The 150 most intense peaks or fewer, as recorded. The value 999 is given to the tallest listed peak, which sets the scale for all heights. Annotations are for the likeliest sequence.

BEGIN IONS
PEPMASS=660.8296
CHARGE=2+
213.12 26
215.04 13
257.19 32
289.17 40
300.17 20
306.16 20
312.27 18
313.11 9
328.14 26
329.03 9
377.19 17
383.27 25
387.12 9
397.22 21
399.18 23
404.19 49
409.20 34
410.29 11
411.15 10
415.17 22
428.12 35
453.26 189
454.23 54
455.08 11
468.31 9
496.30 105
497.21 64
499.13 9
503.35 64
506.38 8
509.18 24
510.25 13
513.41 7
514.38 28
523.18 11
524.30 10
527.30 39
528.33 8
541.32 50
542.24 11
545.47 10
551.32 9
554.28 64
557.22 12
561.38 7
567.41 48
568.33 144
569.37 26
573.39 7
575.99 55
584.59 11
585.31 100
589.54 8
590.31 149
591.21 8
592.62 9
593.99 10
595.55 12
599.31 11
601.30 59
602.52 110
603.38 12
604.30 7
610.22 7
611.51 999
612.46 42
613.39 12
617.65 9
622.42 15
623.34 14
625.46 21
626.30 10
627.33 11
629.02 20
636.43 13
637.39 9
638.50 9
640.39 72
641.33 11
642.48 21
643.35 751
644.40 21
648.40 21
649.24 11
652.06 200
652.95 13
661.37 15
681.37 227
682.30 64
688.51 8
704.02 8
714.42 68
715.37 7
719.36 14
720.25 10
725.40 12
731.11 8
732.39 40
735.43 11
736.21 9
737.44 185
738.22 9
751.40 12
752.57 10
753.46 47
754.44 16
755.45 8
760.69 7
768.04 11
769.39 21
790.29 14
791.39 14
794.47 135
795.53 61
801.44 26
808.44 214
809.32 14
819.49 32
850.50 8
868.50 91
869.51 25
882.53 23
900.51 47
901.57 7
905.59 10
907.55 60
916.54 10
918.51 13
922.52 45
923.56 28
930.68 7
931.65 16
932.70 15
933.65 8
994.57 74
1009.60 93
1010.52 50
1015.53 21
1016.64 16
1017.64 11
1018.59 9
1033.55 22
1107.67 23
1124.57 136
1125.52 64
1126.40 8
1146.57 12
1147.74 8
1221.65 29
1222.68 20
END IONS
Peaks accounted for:
453.26: y3
568.33: y4
681.37: y5
794.47: y6
922.52: y7
1009.60: y8
1124.57: y9
1221.65: y10
611.51: y10^2
399.18: b4
527.30: b5
640.39: b6
753.46: b7
868.50: b8
1015.53: b9
289.17: y2-NH3
496.30: y8-H2O^2
602.52: y10-H2O^2
509.18: b5-H2O
652.06: parent-H2O^2
454.23: y3 isotope
528.33: b5 isotope
569.37: y4 isotope
641.33: b6 isotope
682.30: y5 isotope
754.44: b7 isotope
795.53: y6 isotope
869.51: b8 isotope
923.56: y7 isotope
1010.52: y8 isotope
1016.64: b9 isotope
1125.52: y9 isotope
1222.68: y10 isotope
Rank 1: VPDSQILDFMR (prob. 0.99)
Modifications: none | Chemical formula: C58H93N15O18S | Theoretical neutral mass: 1319.6544 Da | Precursor mass error: -7.4 ppm | Explained intensity: 48% | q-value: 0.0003 | From protein: Carbonic anhydrase (CAH3, Q39588) | Location: 273-283 | Species: Chlamydomonas reinhardtii | Residues the ladder does not order: M10-R11

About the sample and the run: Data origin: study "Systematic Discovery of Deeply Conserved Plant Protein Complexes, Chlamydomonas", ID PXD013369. Material from Chlamydomonas reinhardtii was analysed. Conditions of this sample: run type: fraction series; strain: UTEX 2337 (cell wall-less); material: whole cells; extract: nuclear extract (CelLytic PN kit); method: size exclusion fractionation (BioSep-SEC-s4000), Orbitrap Fusion; fraction: 34. The peptides result from digestion with trypsin. Fragment masses are of low resolution, good to about 0.5 m/z.